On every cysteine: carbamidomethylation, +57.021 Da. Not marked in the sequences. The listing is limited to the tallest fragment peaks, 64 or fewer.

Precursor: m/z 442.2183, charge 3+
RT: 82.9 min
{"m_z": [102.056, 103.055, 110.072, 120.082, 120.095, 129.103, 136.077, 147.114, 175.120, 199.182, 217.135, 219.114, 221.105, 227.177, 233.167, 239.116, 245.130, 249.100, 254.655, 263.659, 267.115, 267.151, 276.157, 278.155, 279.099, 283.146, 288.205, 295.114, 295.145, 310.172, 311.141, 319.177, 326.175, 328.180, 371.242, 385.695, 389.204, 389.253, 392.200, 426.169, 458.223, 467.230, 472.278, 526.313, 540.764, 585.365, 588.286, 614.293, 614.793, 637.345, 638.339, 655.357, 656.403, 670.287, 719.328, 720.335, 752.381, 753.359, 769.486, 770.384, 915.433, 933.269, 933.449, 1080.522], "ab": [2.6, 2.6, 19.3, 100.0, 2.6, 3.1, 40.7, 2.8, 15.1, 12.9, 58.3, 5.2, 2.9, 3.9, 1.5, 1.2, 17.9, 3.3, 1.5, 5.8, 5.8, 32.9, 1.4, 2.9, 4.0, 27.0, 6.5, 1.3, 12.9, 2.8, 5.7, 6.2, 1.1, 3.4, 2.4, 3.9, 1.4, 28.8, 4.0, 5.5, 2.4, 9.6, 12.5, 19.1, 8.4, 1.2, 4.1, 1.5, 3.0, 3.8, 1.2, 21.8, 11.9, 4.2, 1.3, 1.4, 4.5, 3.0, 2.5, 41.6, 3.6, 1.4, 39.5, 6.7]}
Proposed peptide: PFFYDEHTLR [0.99]
Modified residues: none; Elemental formula: C63H85N15O17; Precursor error: +6.2 ppm; Matched intensity: 86%; Taxon: Homo sapiens
What each peak is: imm(E) (102.06) | imm(H) (110.07) | imm(F) (120.08) | imm(Y) (136.08) | y1 (175.12) | a2 (217.14) | internal HT-H2O (221.11) | internal HT (239.12) | b2 (245.13) | y4-H2O++ (254.66) | y4++ (263.66) | internal FF-CO (267.15) | internal YD (279.10) | internal FY-CO (283.15) | y2 (288.21) | internal FF (295.15) | internal FY (311.14) | y5-H2O++ (319.18) | y5++ (328.18) | y3-H2O (371.24) | y6++ (385.70) | y3 (389.25) | b3 (392.20) | internal FYD (426.17) | y7-H2O++ (458.22) | y7++ (467.23) | y4 (526.31) | y8++ (540.76) | y9++ (614.29) | y5-H2O (637.35) | y5 (655.36) | b5 (670.29) | y6-H2O (752.38) | y6-NH3 (753.36) | y6 (770.38) | y7-H2O (915.43) | y7 (933.45) | y8 (1080.52)

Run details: The sample analysed here came from Homo sapiens. Recorded for this sample: material: cell line. Note that fragmentation was by HCD.